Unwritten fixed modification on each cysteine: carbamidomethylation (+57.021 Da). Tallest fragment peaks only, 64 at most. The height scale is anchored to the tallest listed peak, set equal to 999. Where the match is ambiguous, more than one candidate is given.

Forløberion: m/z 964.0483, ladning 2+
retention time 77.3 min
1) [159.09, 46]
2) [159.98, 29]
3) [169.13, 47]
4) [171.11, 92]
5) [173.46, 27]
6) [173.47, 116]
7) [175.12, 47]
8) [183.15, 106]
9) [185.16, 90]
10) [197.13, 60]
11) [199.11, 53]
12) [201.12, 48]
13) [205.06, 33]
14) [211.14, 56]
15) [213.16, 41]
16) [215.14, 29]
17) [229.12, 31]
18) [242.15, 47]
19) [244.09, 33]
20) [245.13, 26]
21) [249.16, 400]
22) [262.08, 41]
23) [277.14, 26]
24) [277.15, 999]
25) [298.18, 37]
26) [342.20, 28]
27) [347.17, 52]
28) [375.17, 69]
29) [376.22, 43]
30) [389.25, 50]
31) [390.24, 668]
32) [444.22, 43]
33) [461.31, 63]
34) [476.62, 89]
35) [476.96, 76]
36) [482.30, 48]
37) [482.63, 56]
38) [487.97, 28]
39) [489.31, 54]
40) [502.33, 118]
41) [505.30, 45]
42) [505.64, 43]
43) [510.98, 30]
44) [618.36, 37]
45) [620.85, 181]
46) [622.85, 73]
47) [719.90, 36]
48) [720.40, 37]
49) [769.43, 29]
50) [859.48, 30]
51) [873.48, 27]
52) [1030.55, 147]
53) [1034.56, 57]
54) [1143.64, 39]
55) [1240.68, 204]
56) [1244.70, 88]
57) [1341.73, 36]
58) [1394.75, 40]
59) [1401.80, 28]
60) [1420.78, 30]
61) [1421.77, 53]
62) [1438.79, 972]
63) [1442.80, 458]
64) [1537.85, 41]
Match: LYLVPTPIGNLEDITLR (prob. 98%)
Mods: none
Chemical formula: C89H147N21O26
Calculated mass: 1926.0826 Da
Mass error: -0.3 ppm
Matched intensity: 73%
Stretches of unproven order: L1-Y2, G9-N10, L11-D13, T15-L16
Fragment annotation:
- 175.12: y1
- 389.25: y3
- 502.33: y4
- 859.48: y7
- 1030.55: y9
- 1143.64: y10
- 1240.68: y11
- 620.85: y11++
- 1341.73: y12
- 1438.79: y13
- 719.90: y13++
- 1537.85: y14
- 769.43: y14++
- 277.15: b2
- 390.24: b3
- 489.31: b4
- 1420.78: y13-H2O
- 1421.77: y13-NH3
- 249.16: a2
- 461.31: a4
- 169.13: VP-CO internal
- 171.11: IG internal
- 183.15: PI-CO internal
- 185.16: LV-CO internal
- 197.13: VP internal
- 199.11: PT internal
- 201.12: DI-CO internal
- 211.14: PI internal
- 213.16: LV internal
- 215.14: IT internal
- 229.12: DI internal
- 298.18: VPT internal
- 376.22: YLV internal
- 720.40: y13++ M+1

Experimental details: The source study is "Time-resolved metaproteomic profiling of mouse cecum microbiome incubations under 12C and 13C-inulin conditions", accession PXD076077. Protein digestion was performed with trypsin. Spectra were acquired by HCD fragmentation; the instrument was Orbitrap Fusion.